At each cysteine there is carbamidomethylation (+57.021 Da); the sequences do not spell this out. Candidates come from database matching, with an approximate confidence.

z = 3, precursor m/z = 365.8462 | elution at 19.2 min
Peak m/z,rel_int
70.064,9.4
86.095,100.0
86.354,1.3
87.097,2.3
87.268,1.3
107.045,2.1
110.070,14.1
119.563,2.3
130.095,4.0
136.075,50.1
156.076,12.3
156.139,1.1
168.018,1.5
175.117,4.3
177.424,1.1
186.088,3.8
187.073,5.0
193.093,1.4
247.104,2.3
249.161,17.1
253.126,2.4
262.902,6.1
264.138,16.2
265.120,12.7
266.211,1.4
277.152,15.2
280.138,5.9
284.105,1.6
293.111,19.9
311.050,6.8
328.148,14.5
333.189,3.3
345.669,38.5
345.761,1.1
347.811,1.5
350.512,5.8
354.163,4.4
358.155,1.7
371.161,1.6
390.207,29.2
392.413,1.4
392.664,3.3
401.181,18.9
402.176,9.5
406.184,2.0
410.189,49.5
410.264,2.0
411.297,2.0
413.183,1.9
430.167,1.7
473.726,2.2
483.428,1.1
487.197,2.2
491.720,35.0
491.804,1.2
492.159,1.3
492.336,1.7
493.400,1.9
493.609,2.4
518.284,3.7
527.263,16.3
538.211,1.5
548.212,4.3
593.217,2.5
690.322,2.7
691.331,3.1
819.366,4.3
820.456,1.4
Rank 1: LYEYHGSAR (prob. 99%)
Precursor mass error: +2.1 ppm
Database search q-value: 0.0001
Source protein: dolichyl-phosphooligosaccharide-protein glycotransferase (stt3, I3R4Y8)
Residues: 763-771
Protein's organism: Haloferax mediterranei
Assignments:
86.095: Imm-L/I
110.070: Imm-H
136.075: Imm-Y
175.117: y1
249.161: a2
264.138: y5^2
277.152: b2
293.111: int YE
328.148: y8^3
333.189: y3
345.669: y6^2
390.207: y4
401.181: y7-H2O^2
410.189: y7^2
430.167: int EYH
491.720: y8^2
527.263: y5
690.322: y6
819.366: y7

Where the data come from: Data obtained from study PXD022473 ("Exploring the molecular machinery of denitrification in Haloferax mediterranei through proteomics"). Taxon: Haloferax mediterranei ATCC 33500. Experimental condition: strain: R-4 (ATCC 33500); material: membrane fraction (detergent micelles); genotype: wild type; treatment: anaerobic with 50 mM nitrate (denitrifying); time: 6 days anaerobic incubation; medium: 20% salt water with 0.5% yeast extract; extract: Triton X-100 solubilised membrane proteins; method: reversed-phase peptide LC, positive ESI QTOF, Auto MS/MS. Enzyme: trypsin. Peptides were fragmented with CID.